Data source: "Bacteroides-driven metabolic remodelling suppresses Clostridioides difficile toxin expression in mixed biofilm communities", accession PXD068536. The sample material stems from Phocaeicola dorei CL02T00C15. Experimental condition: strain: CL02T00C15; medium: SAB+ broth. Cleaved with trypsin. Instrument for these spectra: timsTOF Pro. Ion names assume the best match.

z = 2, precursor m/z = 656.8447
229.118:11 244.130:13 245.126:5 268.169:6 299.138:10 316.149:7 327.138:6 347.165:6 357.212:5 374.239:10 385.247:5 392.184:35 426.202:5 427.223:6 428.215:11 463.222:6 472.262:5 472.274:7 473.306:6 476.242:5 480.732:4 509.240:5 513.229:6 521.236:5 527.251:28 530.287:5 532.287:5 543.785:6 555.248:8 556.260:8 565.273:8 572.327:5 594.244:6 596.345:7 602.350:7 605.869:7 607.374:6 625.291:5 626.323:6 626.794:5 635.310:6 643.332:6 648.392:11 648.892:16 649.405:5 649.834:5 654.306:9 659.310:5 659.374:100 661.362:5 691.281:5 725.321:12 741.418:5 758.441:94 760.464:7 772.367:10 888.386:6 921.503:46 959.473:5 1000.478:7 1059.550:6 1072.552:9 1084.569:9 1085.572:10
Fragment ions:
ion	m/z
b2	229.118
y2-NH3	244.130
y3-NH3	357.212
y3	374.239
b3	392.184
int(YYV)	426.202
y4	473.306
a4	527.251
b4	555.248
y5	602.350
a5	626.323
b5	654.306
y6	659.374
y7-NH3	741.418
y7	758.441
y8	921.503
y9	1084.569
y9 isotope	1085.572
Putative IDs:
* LDYYVGEVLNK, 0.99
Molecular formula: C61H93N13O19; Monoisotopic mass: 1311.6711 Da; Precursor error: +2.9 ppm; Bond coverage: 7 of 10; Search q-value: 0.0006; Measured neutral mass: 1311.675 Da
Another precursor seems to contribute: LAQDIFEYTGR [z=2] - b4 428.215, y5 625.291, y6 772.367, y8 1000.478